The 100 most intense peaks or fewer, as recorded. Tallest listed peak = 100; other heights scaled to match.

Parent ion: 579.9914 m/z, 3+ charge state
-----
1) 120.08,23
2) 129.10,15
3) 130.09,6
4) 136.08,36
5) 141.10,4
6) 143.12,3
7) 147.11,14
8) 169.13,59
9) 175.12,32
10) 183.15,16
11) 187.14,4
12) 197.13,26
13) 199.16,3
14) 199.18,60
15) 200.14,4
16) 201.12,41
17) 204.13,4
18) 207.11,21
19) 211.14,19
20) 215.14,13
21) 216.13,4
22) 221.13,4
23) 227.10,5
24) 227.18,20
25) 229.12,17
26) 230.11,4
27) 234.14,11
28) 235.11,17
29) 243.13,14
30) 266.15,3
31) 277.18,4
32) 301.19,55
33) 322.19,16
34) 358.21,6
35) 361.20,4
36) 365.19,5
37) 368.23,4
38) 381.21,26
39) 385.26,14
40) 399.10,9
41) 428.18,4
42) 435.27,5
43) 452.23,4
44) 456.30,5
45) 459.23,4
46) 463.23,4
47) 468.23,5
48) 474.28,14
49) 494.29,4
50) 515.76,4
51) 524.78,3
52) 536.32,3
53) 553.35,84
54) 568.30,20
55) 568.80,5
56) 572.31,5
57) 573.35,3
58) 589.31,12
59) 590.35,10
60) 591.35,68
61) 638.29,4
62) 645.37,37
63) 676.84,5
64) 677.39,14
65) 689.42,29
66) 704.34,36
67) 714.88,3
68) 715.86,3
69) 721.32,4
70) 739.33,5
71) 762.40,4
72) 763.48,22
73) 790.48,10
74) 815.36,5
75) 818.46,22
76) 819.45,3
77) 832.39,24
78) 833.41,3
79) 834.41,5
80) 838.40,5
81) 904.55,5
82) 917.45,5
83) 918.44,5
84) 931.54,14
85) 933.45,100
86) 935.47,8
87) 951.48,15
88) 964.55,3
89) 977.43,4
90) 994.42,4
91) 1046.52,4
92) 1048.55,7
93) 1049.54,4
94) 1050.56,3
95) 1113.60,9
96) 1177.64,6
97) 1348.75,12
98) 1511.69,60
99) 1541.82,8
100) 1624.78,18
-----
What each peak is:
147.11	y1
234.14	y2
381.21	y3
494.29	y4
591.35	y5
904.55	y8
1177.64	y11
714.88	y14^2
1541.82	y15
197.13	b2
834.41	b9
935.47	b10
468.23	b10^2
1048.55	b11
524.78	b11^2
129.10	y1-H2O
130.09	y1-NH3
216.13	y2-H2O
573.35	y5-H2O
762.40	y15-H2O^2
917.45	b10-H2O
459.23	b10-H2O^2
515.76	b11-H2O^2
169.13	a2
358.21	int. PLF
365.19	int. IGGH
120.08	F immonium
Match: PVIGGHSGETIVPLFSK, probability 98%
Modifications: none
Chemical formula: C80H128N20O23
Precursor error: +3.6 ppm
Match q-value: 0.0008
Peptide ends: one end was not made by the enzyme

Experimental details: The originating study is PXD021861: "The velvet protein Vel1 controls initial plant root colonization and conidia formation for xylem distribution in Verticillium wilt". The analysed material came from Verticillium dahliae JR2. Digestion of the proteins employed trypsin. Recorded on Q Exactive HF. Fragments with a clear isotope pattern were recalculated as singly charged ions.